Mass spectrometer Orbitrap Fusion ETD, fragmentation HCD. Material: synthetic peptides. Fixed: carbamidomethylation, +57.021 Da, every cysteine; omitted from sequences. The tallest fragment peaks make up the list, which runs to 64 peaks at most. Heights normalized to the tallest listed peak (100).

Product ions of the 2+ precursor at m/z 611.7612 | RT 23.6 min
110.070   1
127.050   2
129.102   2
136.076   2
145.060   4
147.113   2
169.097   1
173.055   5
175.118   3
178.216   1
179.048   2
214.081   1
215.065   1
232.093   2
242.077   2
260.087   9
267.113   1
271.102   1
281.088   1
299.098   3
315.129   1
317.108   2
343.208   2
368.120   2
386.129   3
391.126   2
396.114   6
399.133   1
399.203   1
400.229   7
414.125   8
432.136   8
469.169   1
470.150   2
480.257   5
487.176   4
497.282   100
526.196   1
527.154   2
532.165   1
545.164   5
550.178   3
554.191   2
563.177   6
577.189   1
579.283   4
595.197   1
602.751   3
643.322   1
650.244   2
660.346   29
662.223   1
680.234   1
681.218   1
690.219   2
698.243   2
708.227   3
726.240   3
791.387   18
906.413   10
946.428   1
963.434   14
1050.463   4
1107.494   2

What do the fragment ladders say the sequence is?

The precursor sits at m/z 611.7612 with charge 2+, so the neutral mass is 1221.508 Da.

We read the y series from the C-terminus, starting from water plus a proton (19.018):
y1 175.118: +156.100 = R
y3 343.208: +168.090 = a gap (could be A + P, in either order)
y4 400.229: +57.021 = G
y5 497.282: +97.053 = P
y6 660.346: +163.064 = Y
y7 791.387: +131.041 = M
y8 906.413: +115.026 = D
y9 963.434: +57.021 = G
y10 1050.463: +87.029 = S
y11 1107.494: +57.031 = G
MH+ exceeds the last y ion by 115.02, corresponding to possibly D

Take a proton (1.007) as the start and read the b series from the N-terminus:
b2 173.055: +172.048 = a gap (could be D + G, in either order)
b3 260.087: +87.032 = S
b4 317.108: +57.021 = G
b5 432.136: +115.028 = D
b6 563.177: +131.041 = M
b7 726.240: +163.063 = Y

Sequence with mass gaps: (115.02 Da)GSGDMYPG(168.090 Da)R.

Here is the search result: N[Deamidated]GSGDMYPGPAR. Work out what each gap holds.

The gap of 115.02 is N[Deamidated], calculated 115.027.
The gap of 168.090 is PA, calculated 168.090.
Calculated mass 1221.508 Da; observed 1221.508 Da.

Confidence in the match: 99%
Marked peaks: y1 +R (175.118), y3 +PA (343.208), y4 +G (400.229), y5 +P (497.282), y6 +Y (660.346), y7 +M (791.387), y8 +D (906.413), y9 +G (963.434), y10 +S (1050.463), y11 +G (1107.494), b2 +N[Deamidated]G (173.055), b3 +S (260.087), b4 +G (317.108), b5 +D (432.136), b6 +M (563.177), b7 +Y (726.240), y5-NH3 (480.257), y6-NH3 (643.322), b3-H2O (242.077), b4-H2O (299.098), b5-H2O (414.125), b6-H2O (545.164), b7-H2O (708.227), a2 (145.060), a3 (232.093), a7 (698.243), parent-H2O²⁺ (602.751), internal PA (169.097), internal SGDM (391.126), immonium Y (136.076)